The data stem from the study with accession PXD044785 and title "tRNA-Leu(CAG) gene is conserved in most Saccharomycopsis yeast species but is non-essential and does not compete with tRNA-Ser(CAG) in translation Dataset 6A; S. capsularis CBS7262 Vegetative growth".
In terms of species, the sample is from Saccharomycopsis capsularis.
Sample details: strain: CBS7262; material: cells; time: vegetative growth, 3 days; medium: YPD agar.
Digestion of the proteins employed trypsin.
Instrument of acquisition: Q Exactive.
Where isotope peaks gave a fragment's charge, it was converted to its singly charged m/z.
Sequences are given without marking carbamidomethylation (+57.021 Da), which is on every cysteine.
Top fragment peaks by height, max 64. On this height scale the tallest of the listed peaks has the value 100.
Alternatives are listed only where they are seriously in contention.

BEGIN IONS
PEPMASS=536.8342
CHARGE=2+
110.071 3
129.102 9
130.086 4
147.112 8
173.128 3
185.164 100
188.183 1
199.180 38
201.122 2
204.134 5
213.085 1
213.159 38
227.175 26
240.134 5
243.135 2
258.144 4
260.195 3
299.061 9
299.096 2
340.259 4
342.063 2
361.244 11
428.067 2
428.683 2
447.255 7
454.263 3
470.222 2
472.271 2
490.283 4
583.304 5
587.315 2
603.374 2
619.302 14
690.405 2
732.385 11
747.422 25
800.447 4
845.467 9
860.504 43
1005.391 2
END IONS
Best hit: VILGSLETLK
Probability correct: 99%
PTMs: none; Calculated monoisotopic mass: 1071.6540 Da; Error: -0.1 ppm; Intensity explained: 79%; Cleavages seen: 8 of 9; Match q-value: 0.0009; From protein: ATP synthase F(0) complex subunit e, mitochondrial (DASC09_021540, A0AAV5QK84); Measured neutral mass: 1071.654 Da; Residues whose order the peaks leave open: V1-I2
Interpreted peaks: y1 at 147.112, y2 at 260.195, y3 at 361.244, y4 at 490.283, y5 at 603.374, y6 at 690.405, y7 at 747.422, y8 at 860.504, b2 at 213.159, y1-H2O at 129.102, y1-NH3 at 130.086, y4-H2O at 472.271, a2 at 185.164, int. SL-CO at 173.128, int. IL-CO at 199.180, int. SL at 201.122, int. IL at 227.175, int. LGS-H2O at 240.134, int. LE at 243.135, int. LGS at 258.144